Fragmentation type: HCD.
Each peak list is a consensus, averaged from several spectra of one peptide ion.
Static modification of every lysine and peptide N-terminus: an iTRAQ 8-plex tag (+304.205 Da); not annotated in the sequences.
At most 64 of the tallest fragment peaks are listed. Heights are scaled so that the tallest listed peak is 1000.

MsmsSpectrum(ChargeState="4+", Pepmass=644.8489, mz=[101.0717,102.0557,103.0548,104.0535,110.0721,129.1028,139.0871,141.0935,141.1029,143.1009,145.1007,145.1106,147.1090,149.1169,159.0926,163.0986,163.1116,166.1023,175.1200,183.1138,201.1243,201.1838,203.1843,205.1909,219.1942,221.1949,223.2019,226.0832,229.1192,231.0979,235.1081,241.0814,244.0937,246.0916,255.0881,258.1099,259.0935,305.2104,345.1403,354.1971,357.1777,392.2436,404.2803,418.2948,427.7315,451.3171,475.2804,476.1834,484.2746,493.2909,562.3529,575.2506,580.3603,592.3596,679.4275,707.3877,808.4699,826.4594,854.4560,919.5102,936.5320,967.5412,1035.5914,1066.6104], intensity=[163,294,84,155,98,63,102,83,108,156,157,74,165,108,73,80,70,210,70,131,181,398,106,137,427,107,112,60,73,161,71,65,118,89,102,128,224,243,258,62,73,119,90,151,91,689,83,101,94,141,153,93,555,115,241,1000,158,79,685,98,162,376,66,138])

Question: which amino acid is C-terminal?
Residue: lysine (K).

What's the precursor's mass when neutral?
2575.366 Da, obtained as 4 × (m/z − 1.00728).

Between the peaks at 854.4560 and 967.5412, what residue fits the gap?
Gap 113.0852: leucine or isoleucine (L/I), residue mass 113.0841.

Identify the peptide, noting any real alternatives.
1. STVDFLVTENMVQEVEK	99%

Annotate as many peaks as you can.
b4 = 707.39, y1 = 451.32, b5 = 854.46, y2 = 580.36, b6 = 967.54, immonium E = 102.06, internal TEN = 345.14, intact tag = 305.21, y3 = 679.43, internal TV = 201.12, immonium Q = 101.07, y5 = 936.53, internal TE = 231.10, y4 = 808.47, immonium M = 104.05, y2-H2O = 562.35, b2 = 493.29, b7 = 1066.61, internal TV-H2O = 183.11, internal QE = 258.11, b1 = 392.24, internal EN = 244.09, b3 = 592.36, internal TENM = 476.18, y5-NH3 = 919.51, internal NM = 246.09, b2-H2O = 475.28, a5 = 826.46, internal VQE = 357.18, internal EV = 229.12, y6 = 1035.59, internal EN-H2O = 226.08

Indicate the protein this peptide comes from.
Fructoselysine 6-phosphate deglycase (frlB, P0AC00), residues 7 to 23.